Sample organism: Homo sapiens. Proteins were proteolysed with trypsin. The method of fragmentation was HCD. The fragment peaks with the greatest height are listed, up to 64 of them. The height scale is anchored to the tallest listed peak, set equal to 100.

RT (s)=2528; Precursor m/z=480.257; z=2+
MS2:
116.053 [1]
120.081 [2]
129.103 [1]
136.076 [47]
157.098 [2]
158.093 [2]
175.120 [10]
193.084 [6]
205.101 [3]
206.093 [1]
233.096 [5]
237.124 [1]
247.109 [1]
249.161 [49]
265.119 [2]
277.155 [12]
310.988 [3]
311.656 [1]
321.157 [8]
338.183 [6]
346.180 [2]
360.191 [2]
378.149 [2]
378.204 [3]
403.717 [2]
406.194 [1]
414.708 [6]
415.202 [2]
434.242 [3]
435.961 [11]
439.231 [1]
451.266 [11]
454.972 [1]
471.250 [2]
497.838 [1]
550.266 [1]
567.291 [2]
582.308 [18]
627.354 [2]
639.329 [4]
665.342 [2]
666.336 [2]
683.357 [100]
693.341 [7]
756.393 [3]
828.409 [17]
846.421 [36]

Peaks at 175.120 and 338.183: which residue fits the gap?
For a gap of 163.063, the match is tyrosine (Y), with residue mass 163.063.

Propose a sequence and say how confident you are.
IYTMIYR
Probability: 0.99
Next best: none found

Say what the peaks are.
immonium Y (136.076); y1-NH3+ (158.093); y1+ (175.120); internal TM-CO (205.101); internal TM (233.096); internal YT-CO (237.124); internal YT-H2O (247.109); a2+ (249.161); internal YT (265.119); b2+ (277.155); y2-NH3+ (321.157); y2+ (338.183); internal TMI (346.180); b3-H2O+ (360.191); b3+ (378.204); y6-H2O++ (414.708); y6-NH3++ (415.202); y3-NH3+ (434.242); y3+ (451.266); parent-H2O++ (471.250); y4+ (582.308); y5-H2O+ (665.342); y5-NH3+ (666.336); y5+ (683.357); y6-H2O+ (828.409); y6+ (846.421)

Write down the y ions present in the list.
y1, y2, y3, y4, y5 and y6.

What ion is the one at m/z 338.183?
Ion: y2+. m/z: 338.183. Corresponds to the last 2 residues (YR), charge 1+.

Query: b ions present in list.
b2 and b3.